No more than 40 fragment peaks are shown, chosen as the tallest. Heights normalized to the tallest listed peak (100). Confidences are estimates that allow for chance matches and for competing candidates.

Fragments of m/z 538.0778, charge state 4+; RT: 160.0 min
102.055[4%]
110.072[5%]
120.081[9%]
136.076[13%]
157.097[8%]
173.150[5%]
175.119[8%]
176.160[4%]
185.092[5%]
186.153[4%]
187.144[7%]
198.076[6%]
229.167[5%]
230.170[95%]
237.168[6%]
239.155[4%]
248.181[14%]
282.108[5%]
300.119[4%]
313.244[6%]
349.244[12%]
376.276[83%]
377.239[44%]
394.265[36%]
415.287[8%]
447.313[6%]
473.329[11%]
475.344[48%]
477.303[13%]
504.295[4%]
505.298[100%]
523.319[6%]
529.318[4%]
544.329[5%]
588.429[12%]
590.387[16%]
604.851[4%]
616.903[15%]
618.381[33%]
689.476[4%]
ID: [TMT6plex]-FQLPSDGK[TMT6plex]ETLVK[TMT6plex]
Match confidence: very strong, 99%
Modified residues: a TMT 6/10/11-plex tag on the N-terminus, a TMT 6/10/11-plex tag on K8 and a TMT 6/10/11-plex tag on K13
Formula: C90[13C]12H168N19[15N]3O27
Error: +2.7 ppm
Matched intensity: 77%
Backbone bonds with an ion: 8 of 12
Residues the ladder does not order: P4-D6, G7-E9
Labelled peaks: 376.276 y1, 475.344 y2, 588.429 y3, 689.476 y4, 616.903 y7^2, 377.239 b1, 505.298 b2, 618.381 b3, 349.244 a1, 477.303 a2, 590.387 a3, 157.097 internal PS-28, 185.092 internal PS, 282.108 internal PSD-18, 300.119 internal PSD, 415.287 internal GK[TMT6plex], 544.329 internal GK[TMT6plex]E, 102.055 Imm-E, 120.081 Imm-F, 230.170 intact tag

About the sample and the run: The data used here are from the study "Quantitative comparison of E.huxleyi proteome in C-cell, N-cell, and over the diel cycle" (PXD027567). The analysed material came from Emiliania huxleyi. Cleaved with trypsin. Fragmentation was carried out by HCD, with Q Exactive HF as the instrument.